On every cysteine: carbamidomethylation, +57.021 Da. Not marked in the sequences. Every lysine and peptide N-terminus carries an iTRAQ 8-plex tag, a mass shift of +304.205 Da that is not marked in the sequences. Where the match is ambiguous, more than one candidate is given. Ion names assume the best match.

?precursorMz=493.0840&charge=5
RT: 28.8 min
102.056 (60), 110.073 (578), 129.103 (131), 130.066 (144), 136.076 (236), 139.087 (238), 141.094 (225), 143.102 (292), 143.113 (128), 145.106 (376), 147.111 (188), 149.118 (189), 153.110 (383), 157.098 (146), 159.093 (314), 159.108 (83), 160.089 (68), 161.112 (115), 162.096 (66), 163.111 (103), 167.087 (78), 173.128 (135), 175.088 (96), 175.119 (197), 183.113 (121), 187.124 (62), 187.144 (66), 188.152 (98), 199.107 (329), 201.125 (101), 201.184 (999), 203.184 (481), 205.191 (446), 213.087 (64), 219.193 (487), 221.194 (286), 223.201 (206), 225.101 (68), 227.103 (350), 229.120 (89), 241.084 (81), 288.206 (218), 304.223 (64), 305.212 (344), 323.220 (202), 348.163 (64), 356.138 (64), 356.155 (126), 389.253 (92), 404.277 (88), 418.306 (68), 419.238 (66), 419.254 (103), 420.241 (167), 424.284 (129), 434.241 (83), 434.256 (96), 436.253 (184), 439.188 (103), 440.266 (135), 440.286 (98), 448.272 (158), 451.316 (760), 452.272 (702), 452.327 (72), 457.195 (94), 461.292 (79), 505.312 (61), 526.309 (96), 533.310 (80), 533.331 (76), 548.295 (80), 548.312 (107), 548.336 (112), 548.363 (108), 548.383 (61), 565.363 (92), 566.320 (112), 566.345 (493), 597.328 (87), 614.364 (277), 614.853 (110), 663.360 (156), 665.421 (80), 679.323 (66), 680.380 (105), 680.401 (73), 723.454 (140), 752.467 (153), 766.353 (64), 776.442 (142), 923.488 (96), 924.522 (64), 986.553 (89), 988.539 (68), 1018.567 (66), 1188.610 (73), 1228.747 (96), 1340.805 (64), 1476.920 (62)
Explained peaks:
ion	m/z
y1+ +K	451.316
y2+ +D	566.345
y3+ +V	665.421
b1+ +F	452.272
b2+ +L	565.363
b3+ +D	680.401
b5++ +KD	614.364
b6+ +L	1340.805
y2-H2O+	548.336
a1+	424.284
immonium E	102.056
tag ion	305.212
Plausible peptides: {"FLDKDLPEETVDK": 0.99}
Modifications: only the fixed ones | Error: -1.8 ppm | Intensity explained: 19% | Bonds covered: 8 of 12 | Protein match: Sulfotransferase (LOC101086557, A0ABI7X3L8) | Position in protein: 210-222 | Organism: Felis catus | Precursor neutral mass: 2460.384 Da

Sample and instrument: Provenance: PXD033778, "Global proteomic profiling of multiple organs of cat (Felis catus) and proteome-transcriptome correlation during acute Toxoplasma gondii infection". Sample origin: Felis catus. Sample conditions: time: 7 days post-infection. Proteolysis was carried out with trypsin. Instrument = TripleTOF 5600.